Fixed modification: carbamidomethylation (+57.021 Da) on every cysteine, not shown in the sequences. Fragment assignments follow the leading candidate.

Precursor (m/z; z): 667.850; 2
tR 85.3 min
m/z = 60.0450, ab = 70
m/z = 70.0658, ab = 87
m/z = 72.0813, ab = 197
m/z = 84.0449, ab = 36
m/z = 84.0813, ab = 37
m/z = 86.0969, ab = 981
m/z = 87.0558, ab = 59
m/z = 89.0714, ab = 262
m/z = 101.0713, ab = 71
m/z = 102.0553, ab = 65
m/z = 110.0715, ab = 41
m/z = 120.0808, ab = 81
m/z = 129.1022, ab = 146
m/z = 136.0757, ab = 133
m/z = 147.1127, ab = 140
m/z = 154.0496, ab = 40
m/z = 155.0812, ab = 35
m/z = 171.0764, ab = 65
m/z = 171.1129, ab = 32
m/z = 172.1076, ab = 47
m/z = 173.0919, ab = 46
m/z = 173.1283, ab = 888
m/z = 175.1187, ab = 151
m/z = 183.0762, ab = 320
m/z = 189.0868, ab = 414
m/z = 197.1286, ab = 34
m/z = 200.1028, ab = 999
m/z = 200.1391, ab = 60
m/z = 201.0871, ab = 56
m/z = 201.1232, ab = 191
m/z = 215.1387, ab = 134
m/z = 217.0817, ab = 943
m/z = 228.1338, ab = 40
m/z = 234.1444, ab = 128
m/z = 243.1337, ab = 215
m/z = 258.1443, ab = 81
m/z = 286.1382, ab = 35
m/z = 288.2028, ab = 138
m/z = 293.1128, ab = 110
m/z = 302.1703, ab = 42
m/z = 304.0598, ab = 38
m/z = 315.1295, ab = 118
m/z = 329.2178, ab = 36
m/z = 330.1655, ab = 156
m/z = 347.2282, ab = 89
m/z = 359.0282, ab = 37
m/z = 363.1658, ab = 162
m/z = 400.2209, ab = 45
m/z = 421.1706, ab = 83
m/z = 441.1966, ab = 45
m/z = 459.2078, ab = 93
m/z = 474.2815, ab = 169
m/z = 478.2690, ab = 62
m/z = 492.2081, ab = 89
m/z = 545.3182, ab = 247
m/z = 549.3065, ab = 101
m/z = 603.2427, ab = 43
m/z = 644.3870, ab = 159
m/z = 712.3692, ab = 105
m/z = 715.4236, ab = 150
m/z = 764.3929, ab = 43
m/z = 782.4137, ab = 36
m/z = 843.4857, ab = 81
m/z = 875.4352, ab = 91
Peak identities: [(175.1187, "y1 +R"), (288.2028, "y2 +L"), (474.2815, "y3 +W"), (545.3182, "y4 +A"), (644.3870, "y5 +V"), (715.4236, "y6 +A"), (843.4857, "y7 +Q"), (200.1028, "b2 +AQ"), (363.1658, "b3 +Y"), (492.2081, "b4 +E"), (183.0762, "b2-17"), (603.2427, "b5-17"), (172.1076, "a2"), (171.1129, "internal AV"), (293.1128, "internal YE"), (421.1706, "internal QYE"), (72.0813, "immonium V"), (84.0449, "immonium E-18"), (86.0969, "immonium L/I"), (101.0713, "immonium Q"), (102.0553, "immonium E"), (136.0757, "immonium Y")]
Best match: AQYEQAVAWLR 99%
Modified residues: none
Calculated mass: 1333.6779 Da
Observed mass: 1333.685 Da

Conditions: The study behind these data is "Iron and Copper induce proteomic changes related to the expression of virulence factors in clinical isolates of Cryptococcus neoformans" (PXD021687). Source organism: Cryptococcus neoformans VNI. Cells were broken by bead beating in lysis buffer and the cytoplasmic extract was cleaned on a concentrator gel. Proteins were reduced, alkylated and digested in-gel with trypsin. Label-free nanoLC-MS/MS was run on an EASY-nLC1000 with a Q Exactive HF. Sample details: strain: clinical isolate 2807 (VNI); material: cytoplasmic protein extract of yeast cells; medium: minimal medium. The sample was digested using trypsin. Measured on Q Exactive HF.